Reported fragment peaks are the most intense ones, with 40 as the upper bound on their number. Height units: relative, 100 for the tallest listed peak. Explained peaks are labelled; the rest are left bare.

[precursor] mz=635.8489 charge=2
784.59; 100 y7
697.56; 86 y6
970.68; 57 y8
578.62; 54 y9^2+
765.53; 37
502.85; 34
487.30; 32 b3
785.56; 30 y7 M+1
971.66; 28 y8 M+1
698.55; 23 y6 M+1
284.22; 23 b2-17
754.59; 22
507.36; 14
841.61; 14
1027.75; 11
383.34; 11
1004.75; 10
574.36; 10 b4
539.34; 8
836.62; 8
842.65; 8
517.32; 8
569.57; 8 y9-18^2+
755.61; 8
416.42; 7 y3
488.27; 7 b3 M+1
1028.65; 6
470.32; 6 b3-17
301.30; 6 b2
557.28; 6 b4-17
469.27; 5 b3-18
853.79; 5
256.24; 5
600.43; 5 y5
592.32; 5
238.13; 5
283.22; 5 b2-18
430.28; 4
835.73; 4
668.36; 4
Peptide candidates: {"DK(cam)WSPALQIR": "35%", "(cam)-DKWSPALQIR": "30%", "D(cam)KWSPALQIR": "10%"}
Positional isomers that this scan does not fully resolve.
Neutral mass: 1269.683 Da

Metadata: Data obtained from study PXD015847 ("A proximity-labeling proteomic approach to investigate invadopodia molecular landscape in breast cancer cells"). Sample from Homo sapiens. Sample conditions: strain: MDA-MB-231; material: cells; extract: avidin pulldown of biotinylated proteins. Proteins were cut into peptides with trypsin. The data come from LTQ Orbitrap Velos. Fragment masses are of low resolution, good to about 0.5 m/z.